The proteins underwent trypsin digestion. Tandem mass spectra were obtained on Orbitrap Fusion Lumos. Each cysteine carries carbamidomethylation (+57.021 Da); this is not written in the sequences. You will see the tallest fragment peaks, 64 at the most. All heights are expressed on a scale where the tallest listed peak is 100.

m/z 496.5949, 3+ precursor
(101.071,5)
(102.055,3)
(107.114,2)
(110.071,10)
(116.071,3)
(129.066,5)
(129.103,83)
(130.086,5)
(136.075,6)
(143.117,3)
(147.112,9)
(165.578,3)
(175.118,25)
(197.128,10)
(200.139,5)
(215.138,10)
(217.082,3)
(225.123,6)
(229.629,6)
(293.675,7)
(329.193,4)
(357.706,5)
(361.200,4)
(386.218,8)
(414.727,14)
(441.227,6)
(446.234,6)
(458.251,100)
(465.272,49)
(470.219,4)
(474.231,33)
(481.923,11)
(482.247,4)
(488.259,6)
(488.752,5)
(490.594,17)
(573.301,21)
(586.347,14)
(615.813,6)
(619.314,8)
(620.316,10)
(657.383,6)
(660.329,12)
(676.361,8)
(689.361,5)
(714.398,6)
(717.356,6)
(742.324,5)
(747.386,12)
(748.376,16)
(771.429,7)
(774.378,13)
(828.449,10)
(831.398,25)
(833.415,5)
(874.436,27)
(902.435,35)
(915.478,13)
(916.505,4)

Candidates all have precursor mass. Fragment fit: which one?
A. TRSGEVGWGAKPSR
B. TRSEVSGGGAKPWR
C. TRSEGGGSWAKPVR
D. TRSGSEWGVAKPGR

The answer is B. Matching the b and y ions to the spectrum gives 2 for A, 23 for B, 3 for C and 3 for D.

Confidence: 99%
Peak assignments:
ion	m/z
y1	175.118
y2	361.200
y3	458.251
y3++	229.629
y4	586.347
y4++	293.675
y5	657.383
y5++	329.193
y6	714.398
y6++	357.706
y7	771.429
y7++	386.218
y8	828.449
y8++	414.727
y9	915.478
y12++	615.813
b4	474.231
b5	573.301
b6	660.329
b7	717.356
b8	774.378
b9	831.398
b10	902.435
y3-NH3	441.227
a4	446.234
a7	689.361
a10	874.436
parent-H2O+++	490.594
GA-CO internal	101.071
GA internal	129.066
AK internal	200.139
SE internal	217.082
E immonium	102.055